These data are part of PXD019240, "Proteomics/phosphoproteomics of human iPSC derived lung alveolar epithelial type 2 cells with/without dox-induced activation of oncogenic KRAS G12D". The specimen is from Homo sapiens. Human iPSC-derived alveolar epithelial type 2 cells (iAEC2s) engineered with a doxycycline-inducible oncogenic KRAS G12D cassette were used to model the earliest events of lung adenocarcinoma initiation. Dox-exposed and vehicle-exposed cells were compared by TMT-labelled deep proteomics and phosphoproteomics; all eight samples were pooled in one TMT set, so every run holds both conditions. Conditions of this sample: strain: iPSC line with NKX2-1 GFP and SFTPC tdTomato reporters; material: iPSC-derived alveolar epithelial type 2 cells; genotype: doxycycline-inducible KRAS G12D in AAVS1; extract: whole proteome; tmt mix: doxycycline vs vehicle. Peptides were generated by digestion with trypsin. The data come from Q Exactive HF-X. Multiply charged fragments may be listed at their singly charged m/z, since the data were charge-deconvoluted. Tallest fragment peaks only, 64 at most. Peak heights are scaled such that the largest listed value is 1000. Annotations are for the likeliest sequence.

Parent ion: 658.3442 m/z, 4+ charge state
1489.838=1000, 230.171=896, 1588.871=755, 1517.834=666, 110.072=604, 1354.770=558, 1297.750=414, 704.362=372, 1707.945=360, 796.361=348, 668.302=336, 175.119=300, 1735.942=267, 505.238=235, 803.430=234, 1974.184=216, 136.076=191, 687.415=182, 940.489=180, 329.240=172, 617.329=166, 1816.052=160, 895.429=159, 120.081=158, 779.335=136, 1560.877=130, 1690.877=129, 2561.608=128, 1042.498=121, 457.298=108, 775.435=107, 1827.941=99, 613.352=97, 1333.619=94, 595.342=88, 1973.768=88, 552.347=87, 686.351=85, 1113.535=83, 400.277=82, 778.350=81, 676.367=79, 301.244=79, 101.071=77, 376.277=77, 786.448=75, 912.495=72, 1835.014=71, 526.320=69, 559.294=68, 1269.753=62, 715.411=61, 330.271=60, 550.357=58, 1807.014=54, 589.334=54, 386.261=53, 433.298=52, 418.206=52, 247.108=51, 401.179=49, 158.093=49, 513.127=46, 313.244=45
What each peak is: 175.119: y1 +R, 418.206: y3 +NE, 505.238: y4 +S, 668.302: y5 +Y, 796.361: y6 +Q, 895.429: y7 +V, 1042.498: y8 +F, 1113.535: y9 +A, 1333.619: y11 +GY, 1690.877: y12 +K[TMT6plex], 1827.941: y13 +H, 329.240: b1 +[TMT6plex]-V, 400.277: b2 +A, 457.298: b3 +G, 617.329: b4 +C[Carbamidomethyl], 704.362: b5 +S, 803.430: b6 +V, 940.489: b7 +H, 1297.750: b8 +K[TMT6plex], 1354.770: b9 +G, 1517.834: b10 +Y, 1588.871: b11 +A, 1735.942: b12 +F, 1835.014: b13 +V, 158.093: y1-NH3, 401.179: y3-NH3, 778.350: y6-H2O, 779.335: y6-NH3, 686.351: b5-H2O, 301.244: a1, 589.334: a4, 676.367: a5, 775.435: a6, 912.495: a7, 1269.753: a8, 1489.838: a10, 1560.877: a11, 1707.945: a12, 1807.014: a13, 552.347: internal HK[TMT6plex]G, 715.411: internal HK[TMT6plex]GY, 101.071: imm. Q, 110.072: imm. H, 120.081: imm. F, 136.076: imm. Y, 230.171: intact tag
Possible identities:
  [TMT6plex]-VAGC[Carbamidomethyl]SVHK[TMT6plex]GYAFVQYSNER | 0.99
Formula: C111[13C]8H182N30[15N]2O33S | Calculated mass: 2629.3477 Da | Precursor mass error: +0.0 ppm | Intensity explained: 87% | Backbone bonds with an ion: 17 of 18 | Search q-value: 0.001 | From protein: RNA-binding protein Raly (RALY, Q9UKM9) | Protein positions: 48-66 | Observed mass: 2629.348 Da